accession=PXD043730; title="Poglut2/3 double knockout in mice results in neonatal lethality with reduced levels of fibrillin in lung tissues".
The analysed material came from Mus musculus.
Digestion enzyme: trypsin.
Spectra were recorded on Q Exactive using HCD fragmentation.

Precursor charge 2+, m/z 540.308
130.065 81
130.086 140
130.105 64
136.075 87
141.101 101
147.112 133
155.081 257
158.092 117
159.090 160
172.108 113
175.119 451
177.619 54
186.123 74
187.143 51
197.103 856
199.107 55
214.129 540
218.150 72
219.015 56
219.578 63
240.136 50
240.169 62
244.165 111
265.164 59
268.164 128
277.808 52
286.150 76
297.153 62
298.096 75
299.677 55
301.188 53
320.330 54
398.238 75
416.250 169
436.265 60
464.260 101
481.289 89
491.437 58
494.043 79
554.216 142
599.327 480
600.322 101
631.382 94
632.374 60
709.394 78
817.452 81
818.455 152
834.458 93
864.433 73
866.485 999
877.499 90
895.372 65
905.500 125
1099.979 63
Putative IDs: {"GRPGLPGAAGAR": "strong, 90%"}
PTMs: none
Molecular formula: C45H78N18O13
Matched intensity: 57%
Backbone bonds with an ion: 4 of 11
Neutral mass: 1078.601 Da
Peak assignments:
ion	m/z
internal PG	155.081
y1-NH3	158.092
y1	175.119
b2-NH3	197.103
b2	214.129
internal PGL	268.164
y3-NH3	286.150
b5-NH3	464.260
b5	481.289
y7	599.327
b10	834.458
y10	866.485
a11	877.499
b11	905.500